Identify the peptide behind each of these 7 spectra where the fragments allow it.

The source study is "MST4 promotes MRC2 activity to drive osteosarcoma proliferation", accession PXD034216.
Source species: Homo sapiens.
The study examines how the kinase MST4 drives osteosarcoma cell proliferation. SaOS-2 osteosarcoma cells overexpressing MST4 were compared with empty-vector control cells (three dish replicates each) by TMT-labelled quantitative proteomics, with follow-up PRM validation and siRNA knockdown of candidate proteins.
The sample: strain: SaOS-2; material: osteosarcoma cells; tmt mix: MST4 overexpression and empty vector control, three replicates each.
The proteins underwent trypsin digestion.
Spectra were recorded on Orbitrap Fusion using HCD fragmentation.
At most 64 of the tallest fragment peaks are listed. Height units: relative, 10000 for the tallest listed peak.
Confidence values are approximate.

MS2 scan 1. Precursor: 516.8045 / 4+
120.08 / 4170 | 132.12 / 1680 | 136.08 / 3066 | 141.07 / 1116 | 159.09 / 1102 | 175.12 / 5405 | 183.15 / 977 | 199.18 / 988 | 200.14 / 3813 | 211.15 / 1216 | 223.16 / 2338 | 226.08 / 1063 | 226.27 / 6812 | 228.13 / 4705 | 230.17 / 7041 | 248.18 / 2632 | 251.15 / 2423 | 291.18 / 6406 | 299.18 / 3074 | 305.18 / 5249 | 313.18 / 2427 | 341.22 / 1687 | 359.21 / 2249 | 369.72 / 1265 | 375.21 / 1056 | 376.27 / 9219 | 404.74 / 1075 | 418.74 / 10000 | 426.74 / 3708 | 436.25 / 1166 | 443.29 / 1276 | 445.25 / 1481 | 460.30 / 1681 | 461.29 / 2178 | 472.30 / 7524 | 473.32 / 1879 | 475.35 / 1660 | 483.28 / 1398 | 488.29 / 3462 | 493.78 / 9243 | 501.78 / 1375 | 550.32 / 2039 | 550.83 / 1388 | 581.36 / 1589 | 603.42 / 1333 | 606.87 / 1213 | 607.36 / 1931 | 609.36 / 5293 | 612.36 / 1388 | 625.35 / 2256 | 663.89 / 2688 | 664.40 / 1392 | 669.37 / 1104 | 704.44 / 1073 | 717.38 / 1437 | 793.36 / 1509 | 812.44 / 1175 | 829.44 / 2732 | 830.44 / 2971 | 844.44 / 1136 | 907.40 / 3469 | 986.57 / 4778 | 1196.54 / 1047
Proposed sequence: (+229.16)-ELH(+15.99)INLIPNK(+229.16)QDR
Confidence in the match: 65%
Other contenders: none
Peak assignments: y1 at 175.12 | intact tag at 230.17 | b3(2+) at 313.18 | INL internal at 341.22 | b1 at 359.21 | b4(2+) at 369.72 | b5(2+) at 426.74 | y5-18(2+) at 436.25 | y5(2+) at 445.25 | b2 at 472.30 | b6(2+) at 483.28 | y6(2+) at 493.78 | y7(2+) at 550.32 | y8(2+) at 606.87 | b3 at 625.35 | y9(2+) at 663.89 | y6 at 986.57

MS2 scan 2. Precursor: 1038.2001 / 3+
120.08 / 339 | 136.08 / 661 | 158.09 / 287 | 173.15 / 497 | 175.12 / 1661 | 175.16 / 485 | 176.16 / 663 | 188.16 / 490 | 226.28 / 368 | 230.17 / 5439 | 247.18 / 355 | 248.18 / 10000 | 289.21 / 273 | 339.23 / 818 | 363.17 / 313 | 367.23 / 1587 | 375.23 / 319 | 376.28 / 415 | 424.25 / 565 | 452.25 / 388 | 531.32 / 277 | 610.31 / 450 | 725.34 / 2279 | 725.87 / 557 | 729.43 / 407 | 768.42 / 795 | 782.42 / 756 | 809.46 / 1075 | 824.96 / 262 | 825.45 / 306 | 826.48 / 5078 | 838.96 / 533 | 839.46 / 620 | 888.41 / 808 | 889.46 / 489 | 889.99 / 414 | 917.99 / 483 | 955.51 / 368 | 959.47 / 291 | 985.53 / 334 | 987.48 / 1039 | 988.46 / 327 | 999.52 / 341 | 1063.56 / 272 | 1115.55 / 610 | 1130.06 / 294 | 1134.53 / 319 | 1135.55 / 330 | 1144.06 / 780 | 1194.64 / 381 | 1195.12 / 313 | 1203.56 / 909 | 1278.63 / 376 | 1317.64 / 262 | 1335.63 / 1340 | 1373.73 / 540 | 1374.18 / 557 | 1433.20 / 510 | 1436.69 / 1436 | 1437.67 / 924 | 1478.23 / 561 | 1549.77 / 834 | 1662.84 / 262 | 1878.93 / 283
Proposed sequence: (+229.16)-ARHGGEDYVFSLLTGYC(+57.02)EPPTGVSLR via the M+2 peak
Confidence in the match: 90%
Other contenders: none
Monoisotopic mass: 3109.5494 Da
Order taken from the database: A1-Y8, V9-S11, Y16-C17, P20-T21, G22-V23, S24-L25
Peak assignments: Imm-F at 120.08 | Imm-Y at 136.08 | y1-17 at 158.09 | y1 at 175.12 | intact tag at 230.17 | y3 at 375.23 | PPTGV internal at 452.25 | y5 at 531.32 | y7 at 729.43 | y8-17 at 809.46 | y8 at 826.48 | y9 at 955.51 | b8 at 1115.55 | b18-17(2+) at 1134.53 | y11 at 1278.63 | y12-18 at 1317.64 | y12 at 1335.63 | y13 at 1436.69 | y14 at 1549.77 | y15 at 1662.84 | y17-18 at 1878.93

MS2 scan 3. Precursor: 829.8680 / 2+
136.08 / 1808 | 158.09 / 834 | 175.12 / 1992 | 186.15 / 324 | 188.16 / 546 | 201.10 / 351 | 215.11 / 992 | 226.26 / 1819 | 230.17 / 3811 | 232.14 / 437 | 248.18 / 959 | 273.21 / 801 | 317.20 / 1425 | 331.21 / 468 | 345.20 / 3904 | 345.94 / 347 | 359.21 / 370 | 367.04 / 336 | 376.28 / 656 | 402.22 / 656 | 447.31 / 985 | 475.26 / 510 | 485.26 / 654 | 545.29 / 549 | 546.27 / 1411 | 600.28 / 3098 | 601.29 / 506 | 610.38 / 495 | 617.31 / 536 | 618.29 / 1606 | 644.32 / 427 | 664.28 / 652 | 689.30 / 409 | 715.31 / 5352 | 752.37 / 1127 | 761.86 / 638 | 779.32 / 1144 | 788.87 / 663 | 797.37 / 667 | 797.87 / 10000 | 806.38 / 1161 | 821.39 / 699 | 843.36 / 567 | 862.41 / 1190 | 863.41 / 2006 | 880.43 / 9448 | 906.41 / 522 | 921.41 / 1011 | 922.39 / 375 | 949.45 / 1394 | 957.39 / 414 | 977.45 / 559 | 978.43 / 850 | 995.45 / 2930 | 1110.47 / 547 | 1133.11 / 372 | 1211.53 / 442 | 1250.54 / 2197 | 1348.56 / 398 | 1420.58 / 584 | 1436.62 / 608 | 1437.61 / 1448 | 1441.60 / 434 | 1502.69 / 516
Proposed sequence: (+229.16)-DGM(+15.99)DN(+0.98)QGGYGSVGR
Confidence in the match: 99%
Other contenders: none
Monoisotopic mass: 1657.7205 Da
Precursor mass error: +0.6 ppm
Order taken from the database: G7-Y9, G10-S11
Peak assignments: Imm-Y at 136.08 | y1-17 at 158.09 | y1 at 175.12 | y2-17 at 215.11 | intact tag at 230.17 | y2 at 232.14 | a1 at 317.20 | y3 at 331.21 | b1 at 345.20 | b2 at 402.22 | y5 at 475.26 | b3-64 at 485.26 | b4-64 at 600.28 | b4 at 664.28 | b5-64 at 715.31 | y8 at 752.37 | b5 at 779.32 | p-64(2+) at 797.87 | b6-64 at 843.36 | y9-18 at 862.41 | y9-17 at 863.41 | y9 at 880.43 | y10-18 at 977.45 | y10-17 at 978.43 | y10 at 995.45 | y11 at 1110.47 | y13-64 at 1250.54

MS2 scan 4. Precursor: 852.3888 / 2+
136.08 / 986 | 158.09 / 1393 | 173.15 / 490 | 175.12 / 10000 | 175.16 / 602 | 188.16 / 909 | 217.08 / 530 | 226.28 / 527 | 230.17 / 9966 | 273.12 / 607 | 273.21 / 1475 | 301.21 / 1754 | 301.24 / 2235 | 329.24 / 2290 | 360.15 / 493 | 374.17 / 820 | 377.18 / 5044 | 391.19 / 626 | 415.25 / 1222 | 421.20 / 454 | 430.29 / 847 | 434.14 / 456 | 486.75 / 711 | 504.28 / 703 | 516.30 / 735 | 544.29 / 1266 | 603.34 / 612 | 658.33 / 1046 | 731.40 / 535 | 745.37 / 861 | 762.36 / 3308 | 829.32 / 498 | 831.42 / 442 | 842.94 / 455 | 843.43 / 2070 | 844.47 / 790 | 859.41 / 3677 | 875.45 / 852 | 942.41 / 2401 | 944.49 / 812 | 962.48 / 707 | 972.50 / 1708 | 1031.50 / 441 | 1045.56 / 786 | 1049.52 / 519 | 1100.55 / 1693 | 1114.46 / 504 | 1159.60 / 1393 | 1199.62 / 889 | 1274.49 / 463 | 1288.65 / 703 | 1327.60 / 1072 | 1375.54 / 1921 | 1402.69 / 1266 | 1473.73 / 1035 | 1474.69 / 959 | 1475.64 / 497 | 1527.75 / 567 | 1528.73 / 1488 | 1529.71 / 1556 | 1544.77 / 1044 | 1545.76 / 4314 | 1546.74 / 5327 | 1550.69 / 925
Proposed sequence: (+229.16)-VTC(+57.02)GDLSSYDSDR
Confidence in the match: 99%
Other contenders: none
Monoisotopic mass: 1702.7671 Da
Precursor mass error: -2.4 ppm
Order taken from the database: G4-D5, Y9-D10, S11-D12
Peak assignments: Imm-Y at 136.08 | y1-17 at 158.09 | y1 at 175.12 | intact tag at 230.17 | y2-17 at 273.12 | a1 at 301.24 | b1 at 329.24 | y3-17 at 360.15 | y3 at 377.18 | b2 at 430.29 | b5 at 762.36 | y7 at 829.32 | b6 at 875.45 | y8 at 942.41 | b7 at 962.48 | b8-18 at 1031.50 | b8 at 1049.52 | y10 at 1114.46 | y11 at 1274.49 | b10 at 1327.60 | y12 at 1375.54

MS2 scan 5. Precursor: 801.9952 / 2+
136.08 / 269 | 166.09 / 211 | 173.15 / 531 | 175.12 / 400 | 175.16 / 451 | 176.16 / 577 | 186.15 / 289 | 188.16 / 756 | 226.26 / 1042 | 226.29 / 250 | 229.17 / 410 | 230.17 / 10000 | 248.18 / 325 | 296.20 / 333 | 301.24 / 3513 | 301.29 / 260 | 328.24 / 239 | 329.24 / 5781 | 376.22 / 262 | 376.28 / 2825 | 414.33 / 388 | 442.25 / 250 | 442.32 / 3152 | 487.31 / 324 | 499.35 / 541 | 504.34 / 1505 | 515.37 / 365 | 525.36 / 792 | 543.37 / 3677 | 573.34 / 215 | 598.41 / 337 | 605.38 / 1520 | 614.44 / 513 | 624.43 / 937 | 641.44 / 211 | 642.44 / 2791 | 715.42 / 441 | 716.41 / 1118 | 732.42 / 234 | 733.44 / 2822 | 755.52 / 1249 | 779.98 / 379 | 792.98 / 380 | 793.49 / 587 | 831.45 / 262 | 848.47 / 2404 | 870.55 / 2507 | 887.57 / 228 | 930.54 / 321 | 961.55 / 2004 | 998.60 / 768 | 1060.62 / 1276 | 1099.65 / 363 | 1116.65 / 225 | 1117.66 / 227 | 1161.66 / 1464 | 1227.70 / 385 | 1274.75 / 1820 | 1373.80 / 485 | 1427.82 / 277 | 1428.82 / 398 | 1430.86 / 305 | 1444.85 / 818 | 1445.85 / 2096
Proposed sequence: (+229.16)-VLTVIN(+0.98)QTQK(+229.16)
Confidence in the match: 99%
Other contenders: none
Monoisotopic mass: 1601.9758 Da
Precursor mass error: +0.0 ppm
Order taken from the database: none
Peak assignments: intact tag at 230.17 | a1 at 301.24 | b1 at 329.24 | y1 at 376.28 | a2 at 414.33 | b2 at 442.32 | y2-17 at 487.31 | y2 at 504.34 | a3 at 515.37 | b3-18 at 525.36 | b3 at 543.37 | y3 at 605.38 | a4 at 614.44 | b4-18 at 624.43 | b4 at 642.44 | y4-18 at 715.42 | y4-17 at 716.41 | y4 at 733.44 | b5 at 755.52 | p-18(2+) at 792.98 | p-17(2+) at 793.49 | y5-17 at 831.45 | y5 at 848.47 | b6 at 870.55 | y6 at 961.55 | b7 at 998.60 | y7 at 1060.62 | b8 at 1099.65 | y8 at 1161.66 | b9 at 1227.70 | y9 at 1274.75

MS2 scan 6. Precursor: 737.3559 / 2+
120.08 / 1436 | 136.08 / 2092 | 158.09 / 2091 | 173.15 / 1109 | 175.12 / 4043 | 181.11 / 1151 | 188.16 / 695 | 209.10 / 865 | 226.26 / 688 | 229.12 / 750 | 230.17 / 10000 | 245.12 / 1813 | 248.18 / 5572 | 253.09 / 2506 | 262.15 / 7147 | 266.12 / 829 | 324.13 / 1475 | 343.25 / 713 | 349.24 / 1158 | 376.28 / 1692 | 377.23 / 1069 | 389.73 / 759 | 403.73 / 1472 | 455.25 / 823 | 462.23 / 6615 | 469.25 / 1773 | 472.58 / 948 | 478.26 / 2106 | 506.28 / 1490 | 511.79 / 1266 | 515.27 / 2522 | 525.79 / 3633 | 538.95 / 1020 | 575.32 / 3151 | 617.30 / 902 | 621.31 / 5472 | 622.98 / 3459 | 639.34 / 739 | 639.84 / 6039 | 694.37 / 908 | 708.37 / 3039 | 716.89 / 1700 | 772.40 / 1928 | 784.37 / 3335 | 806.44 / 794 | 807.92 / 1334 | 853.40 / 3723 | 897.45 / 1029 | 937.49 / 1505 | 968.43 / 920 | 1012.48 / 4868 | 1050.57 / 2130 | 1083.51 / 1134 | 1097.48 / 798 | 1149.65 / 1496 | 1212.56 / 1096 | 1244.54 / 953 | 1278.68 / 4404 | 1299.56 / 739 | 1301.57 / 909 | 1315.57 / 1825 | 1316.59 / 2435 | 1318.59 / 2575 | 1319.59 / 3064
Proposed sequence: (+229.16)-FEDYLN(+0.98)AESR
Confidence in the match: 99%
Other contenders: none
Monoisotopic mass: 1472.6986 Da
Precursor mass error: -0.9 ppm
Order taken from the database: none
Peak assignments: Imm-F at 120.08 | Imm-Y at 136.08 | y1-17 at 158.09 | y1 at 175.12 | intact tag at 230.17 | y2-17 at 245.12 | y2 at 262.15 | a1 at 349.24 | y4 at 462.23 | b2 at 506.28 | b3 at 621.31 | b4 at 784.37 | y7 at 853.40 | b5 at 897.45 | y8 at 968.43 | b6 at 1012.48 | b7 at 1083.51 | y9 at 1097.48 | b8 at 1212.56

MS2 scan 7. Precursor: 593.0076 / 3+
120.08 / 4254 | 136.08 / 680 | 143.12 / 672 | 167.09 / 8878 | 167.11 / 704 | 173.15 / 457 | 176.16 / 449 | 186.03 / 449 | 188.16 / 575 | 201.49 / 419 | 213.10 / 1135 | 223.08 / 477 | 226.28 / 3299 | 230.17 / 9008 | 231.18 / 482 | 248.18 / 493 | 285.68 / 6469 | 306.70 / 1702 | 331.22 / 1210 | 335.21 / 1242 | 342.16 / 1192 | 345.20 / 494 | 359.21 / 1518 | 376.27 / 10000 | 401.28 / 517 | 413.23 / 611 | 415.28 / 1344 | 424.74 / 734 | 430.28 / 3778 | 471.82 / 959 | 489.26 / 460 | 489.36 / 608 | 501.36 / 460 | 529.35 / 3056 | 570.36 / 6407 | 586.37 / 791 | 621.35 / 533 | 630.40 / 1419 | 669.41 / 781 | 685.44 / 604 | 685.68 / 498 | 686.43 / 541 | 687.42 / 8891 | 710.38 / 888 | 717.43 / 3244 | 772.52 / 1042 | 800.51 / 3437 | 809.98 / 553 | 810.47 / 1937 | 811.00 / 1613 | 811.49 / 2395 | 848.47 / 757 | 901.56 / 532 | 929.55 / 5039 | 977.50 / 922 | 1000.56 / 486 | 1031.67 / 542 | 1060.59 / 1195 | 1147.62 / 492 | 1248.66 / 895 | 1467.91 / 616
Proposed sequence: (+229.16)-TVVTGIEMFH(+57.02)K(+229.16)
Confidence in the match: 90%
Other contenders: none
Monoisotopic mass: 1776.0010 Da
Precursor mass error: -0.0 ppm
Order taken from the database: none
Peak assignments: Imm-F at 120.08 | intact tag at 230.17 | y2(2+) at 285.68 | b1 at 331.22 | FH(+57.02) internal at 342.16 | y3(2+) at 359.21 | y1 at 376.27 | y4(2+) at 424.74 | b2 at 430.28 | y5(2+) at 489.26 | a3 at 501.36 | b3 at 529.35 | y2 at 570.36 | b4 at 630.40 | b5-18 at 669.41 | b5 at 687.42 | y3 at 717.43 | b6 at 800.51 | y4 at 848.47 | b7 at 929.55 | y5 at 977.50 | b8 at 1060.59 | y7 at 1147.62 | y8 at 1248.66